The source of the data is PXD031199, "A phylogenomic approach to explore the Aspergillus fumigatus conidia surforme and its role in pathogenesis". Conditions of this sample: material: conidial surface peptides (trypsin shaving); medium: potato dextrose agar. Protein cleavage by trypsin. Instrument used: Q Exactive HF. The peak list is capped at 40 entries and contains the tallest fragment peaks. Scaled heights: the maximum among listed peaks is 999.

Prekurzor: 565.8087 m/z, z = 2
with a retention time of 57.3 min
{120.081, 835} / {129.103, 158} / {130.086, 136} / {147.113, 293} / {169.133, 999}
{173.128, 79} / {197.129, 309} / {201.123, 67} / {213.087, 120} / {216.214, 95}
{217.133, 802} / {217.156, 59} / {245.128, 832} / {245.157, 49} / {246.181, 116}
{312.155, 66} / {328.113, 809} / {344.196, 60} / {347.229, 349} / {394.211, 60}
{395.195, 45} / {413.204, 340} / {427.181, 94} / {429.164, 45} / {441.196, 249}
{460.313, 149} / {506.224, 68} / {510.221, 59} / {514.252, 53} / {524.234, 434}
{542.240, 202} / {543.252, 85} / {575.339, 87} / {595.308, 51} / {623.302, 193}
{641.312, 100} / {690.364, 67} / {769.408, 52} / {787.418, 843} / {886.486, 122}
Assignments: imm F 120.08; y1-H2O 129.10; y1-NH3 130.09; y1 147.11; int. PV-CO 169.13; int. TV-CO 173.13; int. PV 197.13; int. TV 201.12; int. PD 213.09; a2 217.13; b2 245.13; y2 246.18; int. VPD 312.16; int. PDD 328.11; b3 344.20; y3 347.23; y7(2+) 394.21; int. VPDD 427.18; int. PDDI 441.20; y4 460.31; int. PVPDD 524.23; y5 575.34; int. PDDITV 641.31; y6 690.36; y7-H2O 769.41; y7 787.42; y8 886.49
Top hit: FPVPDDITVK
Chance of being right: 99%
Modifications: none; Molecular formula: C53H83N11O16; Intensity explained: 86%; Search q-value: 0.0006; Measured neutral mass: 1129.603 Da